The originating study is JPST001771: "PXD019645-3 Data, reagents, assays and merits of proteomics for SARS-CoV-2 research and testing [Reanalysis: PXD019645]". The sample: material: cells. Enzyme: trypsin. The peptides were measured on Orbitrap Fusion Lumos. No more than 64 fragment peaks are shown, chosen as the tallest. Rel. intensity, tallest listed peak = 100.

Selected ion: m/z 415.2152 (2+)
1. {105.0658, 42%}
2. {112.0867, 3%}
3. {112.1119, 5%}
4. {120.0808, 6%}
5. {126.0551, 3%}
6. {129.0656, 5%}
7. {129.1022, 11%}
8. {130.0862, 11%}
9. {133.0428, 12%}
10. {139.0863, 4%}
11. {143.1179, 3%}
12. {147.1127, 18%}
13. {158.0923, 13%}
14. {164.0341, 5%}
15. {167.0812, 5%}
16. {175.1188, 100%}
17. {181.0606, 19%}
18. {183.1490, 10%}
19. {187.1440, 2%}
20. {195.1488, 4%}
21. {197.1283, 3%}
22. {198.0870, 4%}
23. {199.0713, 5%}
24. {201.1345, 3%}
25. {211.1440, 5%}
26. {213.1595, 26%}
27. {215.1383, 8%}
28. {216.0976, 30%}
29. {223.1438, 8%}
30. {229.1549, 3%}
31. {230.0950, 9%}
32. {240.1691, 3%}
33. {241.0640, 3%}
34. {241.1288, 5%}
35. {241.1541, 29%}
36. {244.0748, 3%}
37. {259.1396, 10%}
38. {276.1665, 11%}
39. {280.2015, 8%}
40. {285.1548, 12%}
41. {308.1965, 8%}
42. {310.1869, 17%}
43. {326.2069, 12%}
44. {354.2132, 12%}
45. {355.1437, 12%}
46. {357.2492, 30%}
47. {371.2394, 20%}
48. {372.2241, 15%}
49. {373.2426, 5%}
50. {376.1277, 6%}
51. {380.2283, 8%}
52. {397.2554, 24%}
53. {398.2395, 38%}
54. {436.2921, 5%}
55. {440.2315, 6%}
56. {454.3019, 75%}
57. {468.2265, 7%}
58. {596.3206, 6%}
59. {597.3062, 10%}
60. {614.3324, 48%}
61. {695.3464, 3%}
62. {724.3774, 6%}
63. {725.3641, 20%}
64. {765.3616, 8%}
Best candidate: SQC(cam)PPIK [98%]
Mass error: -0.6 ppm
Matched intensity: 36%
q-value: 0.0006
Precursor neutral mass: 828.416 Da
Stretches of unproven order: S1-Q2, P5-I6
Assignments:
1. {105.0658, 42%} unknown
2. {112.0867, 3%} unknown
3. {112.1119, 5%} unknown
4. {120.0808, 6%} unknown
5. {126.0551, 3%} unknown
6. {129.0656, 5%} unknown
7. {129.1022, 11%} y1-H2O
8. {130.0862, 11%} y1-NH3
9. {133.0428, 12%} imm(C(cam))
10. {139.0863, 4%} unknown
11. {143.1179, 3%} unknown
12. {147.1127, 18%} y1
13. {158.0923, 13%} unknown
14. {164.0341, 5%} unknown
15. {167.0812, 5%} unknown
16. {175.1188, 100%} unknown
17. {181.0606, 19%} unknown
18. {183.1490, 10%} unknown
19. {187.1440, 2%} unknown
20. {195.1488, 4%} unknown
21. {197.1283, 3%} unknown
22. {198.0870, 4%} b2-H2O
23. {199.0713, 5%} b2-NH3
24. {201.1345, 3%} unknown
25. {211.1440, 5%} unknown
26. {213.1595, 26%} unknown
27. {215.1383, 8%} unknown
28. {216.0976, 30%} b2
29. {223.1438, 8%} unknown
30. {229.1549, 3%} unknown
31. {230.0950, 9%} unknown
32. {240.1691, 3%} unknown
33. {241.0640, 3%} unknown
34. {241.1288, 5%} unknown
35. {241.1541, 29%} unknown
36. {244.0748, 3%} unknown
37. {259.1396, 10%} unknown
38. {276.1665, 11%} unknown
39. {280.2015, 8%} unknown
40. {285.1548, 12%} unknown
41. {308.1965, 8%} internal-PPI
42. {310.1869, 17%} unknown
43. {326.2069, 12%} unknown
44. {354.2132, 12%} unknown
45. {355.1437, 12%} internal-C(cam)PP
46. {357.2492, 30%} y3
47. {371.2394, 20%} unknown
48. {372.2241, 15%} unknown
49. {373.2426, 5%} unknown
50. {376.1277, 6%} b3
51. {380.2283, 8%} unknown
52. {397.2554, 24%} unknown
53. {398.2395, 38%} unknown
54. {436.2921, 5%} y4-H2O
55. {440.2315, 6%} unknown
56. {454.3019, 75%} y4
57. {468.2265, 7%} internal-C(cam)PPI
58. {596.3206, 6%} unknown
59. {597.3062, 10%} y5-NH3
60. {614.3324, 48%} y5
61. {695.3464, 3%} unknown
62. {724.3774, 6%} unknown
63. {725.3641, 20%} y6-NH3
64. {765.3616, 8%} unknown